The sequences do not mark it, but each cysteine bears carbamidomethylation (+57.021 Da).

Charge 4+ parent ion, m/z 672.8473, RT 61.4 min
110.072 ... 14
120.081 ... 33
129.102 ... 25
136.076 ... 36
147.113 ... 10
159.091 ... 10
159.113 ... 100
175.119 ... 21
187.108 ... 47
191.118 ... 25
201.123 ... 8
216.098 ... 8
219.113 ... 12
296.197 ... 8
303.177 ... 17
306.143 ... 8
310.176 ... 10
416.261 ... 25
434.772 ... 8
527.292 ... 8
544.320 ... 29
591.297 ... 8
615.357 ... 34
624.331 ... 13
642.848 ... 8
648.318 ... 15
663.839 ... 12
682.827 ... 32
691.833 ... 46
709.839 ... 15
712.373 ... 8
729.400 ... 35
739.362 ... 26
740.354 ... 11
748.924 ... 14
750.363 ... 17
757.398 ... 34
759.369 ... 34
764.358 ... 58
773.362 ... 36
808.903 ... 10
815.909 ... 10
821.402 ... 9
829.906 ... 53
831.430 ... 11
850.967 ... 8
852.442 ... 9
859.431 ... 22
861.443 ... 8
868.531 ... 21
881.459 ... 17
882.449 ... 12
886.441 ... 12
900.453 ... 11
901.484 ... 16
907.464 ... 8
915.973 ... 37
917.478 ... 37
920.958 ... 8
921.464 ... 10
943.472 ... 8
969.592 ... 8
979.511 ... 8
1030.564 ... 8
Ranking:
* RFQLPDWHTNSYLLSTNAQLQR (firm, 99%)
Modifications: none
Elemental formula: C120H182N36O35
Error: +1.2 ppm
Intensity explained: 52%
Bond coverage: 14 of 21
Protein: Tektin-2 (TEKT2, Q9UIF3)
Organism: Homo sapiens
Precursor neutral mass: 2687.360 Da
Marked peaks:
110.072 imm. H
120.081 imm. F
136.076 imm. Y
159.091 imm. W
175.119 y(1)
201.123 internal LS
216.098 internal TN
303.177 y(2)
416.261 y(3)
527.292 y(4)-NH3
544.320 y(4)
591.297 b(9)²⁺
615.357 y(5)
648.318 b(10)²⁺
682.827 b(11)-H2O²⁺
691.833 b(11)²⁺
712.373 y(6)-NH3
729.400 y(6)
757.398 b(6)
764.358 b(12)-H2O²⁺
773.362 b(12)²⁺
829.906 b(13)²⁺
886.441 b(14)²⁺
900.453 y(8)-NH3
917.478 y(8)
920.958 b(15)-H2O²⁺
921.464 b(15)-H2O²⁺ iso1
943.472 b(7)
1030.564 y(9)

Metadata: The analysed material came from Homo sapiens. Conditions of this sample: material: ejaculated spermatozoa. Proteins were cut into peptides with trypsin. The fragments were produced by HCD.